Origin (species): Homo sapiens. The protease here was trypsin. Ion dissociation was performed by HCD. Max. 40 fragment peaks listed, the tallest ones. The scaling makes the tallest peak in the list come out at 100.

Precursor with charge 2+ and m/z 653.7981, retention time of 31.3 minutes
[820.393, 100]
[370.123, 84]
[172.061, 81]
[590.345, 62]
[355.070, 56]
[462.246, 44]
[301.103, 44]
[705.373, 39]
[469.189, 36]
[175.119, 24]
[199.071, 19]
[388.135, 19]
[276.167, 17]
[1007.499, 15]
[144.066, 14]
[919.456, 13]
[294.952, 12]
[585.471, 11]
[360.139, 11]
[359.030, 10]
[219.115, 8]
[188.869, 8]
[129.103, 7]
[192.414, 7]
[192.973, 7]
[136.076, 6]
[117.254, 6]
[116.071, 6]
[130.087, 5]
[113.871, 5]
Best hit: [+42.0106]-EESVDDKWTR
Assignment confidence: secure
Modified residues: acetylation on the N-terminus; Molecular formula: C55H83N15O22; Calculated mass: 1305.5837 Da; Mass error: -1.6 ppm; Protein match: Glutamyl aminopeptidase (ENPEP, Q07075); Protein's organism: Homo sapiens; Precursor neutral mass: 1305.582 Da; Order taken from the database: none
Annotated peaks:
[820.393, 100] [y6+]
[370.123, 84] [b3-H2O+]
[172.061, 81] [b1+]
[590.345, 62] [y4+]
[355.070, 56] [n/a]
[462.246, 44] [y3+]
[301.103, 44] [b2+]
[705.373, 39] [y5+]
[469.189, 36] [b4-H2O+]
[175.119, 24] [y1+]
[199.071, 19] [n/a]
[388.135, 19] [b3+]
[276.167, 17] [y2+]
[1007.499, 15] [n/a]
[144.066, 14] [a1+]
[919.456, 13] [y7+]
[294.952, 12] [n/a]
[585.471, 11] [n/a]
[360.139, 11] [a3+]
[359.030, 10] [n/a]
[219.115, 8] [n/a]
[188.869, 8] [n/a]
[129.103, 7] [n/a]
[192.414, 7] [n/a]
[192.973, 7] [n/a]
[136.076, 6] [n/a]
[117.254, 6] [n/a]
[116.071, 6] [n/a]
[130.087, 5] [n/a]
[113.871, 5] [n/a]